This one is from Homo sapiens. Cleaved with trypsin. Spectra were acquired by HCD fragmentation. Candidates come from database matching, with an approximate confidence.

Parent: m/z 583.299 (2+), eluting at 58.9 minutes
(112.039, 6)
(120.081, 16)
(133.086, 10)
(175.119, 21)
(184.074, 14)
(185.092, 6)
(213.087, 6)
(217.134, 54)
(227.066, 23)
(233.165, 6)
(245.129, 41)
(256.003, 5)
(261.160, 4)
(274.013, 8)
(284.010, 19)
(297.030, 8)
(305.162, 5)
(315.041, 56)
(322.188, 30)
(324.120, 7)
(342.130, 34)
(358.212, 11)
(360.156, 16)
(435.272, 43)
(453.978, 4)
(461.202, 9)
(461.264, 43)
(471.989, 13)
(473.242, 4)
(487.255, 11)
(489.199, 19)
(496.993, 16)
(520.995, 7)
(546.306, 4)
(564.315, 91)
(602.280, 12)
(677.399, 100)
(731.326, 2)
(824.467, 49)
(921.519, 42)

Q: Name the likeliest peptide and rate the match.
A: [Acetyl]-SDPFLEIFR
ID confidence: confident, 99%

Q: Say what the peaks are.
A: 677.40: y5, 564.32: y4, 217.13: internal PF-CO, 824.47: y6, 435.27: y3, 461.26: y7++, 921.52: y7, 245.13: internal PF, 342.13: b3, 322.19: y2, 227.07: b2-H2O, 175.12: y1, 489.20: b4, 120.08: imm F, 360.16: internal DPF, 602.28: b5, 487.26: internal PFLE, 358.21: internal PFL, 461.20: a4, 324.12: b3-H2O, 213.09: internal DP, 185.09: internal DP-CO, 233.17: internal FL-CO, 305.16: y2-NH3, 546.31: y4-H2O, 261.16: internal FL, 473.24: internal DPFL, 731.33: b6

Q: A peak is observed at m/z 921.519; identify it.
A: m/z 921.519 is due to y7, that is, the last 7 residues (PFLEIFR), charge 1+.

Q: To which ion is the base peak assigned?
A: Peak at m/z 677.399, assigned y5: the last 5 residues (LEIFR), charge 1+.

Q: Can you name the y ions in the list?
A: y1, y2, y3, y4, y5, y6 and y7.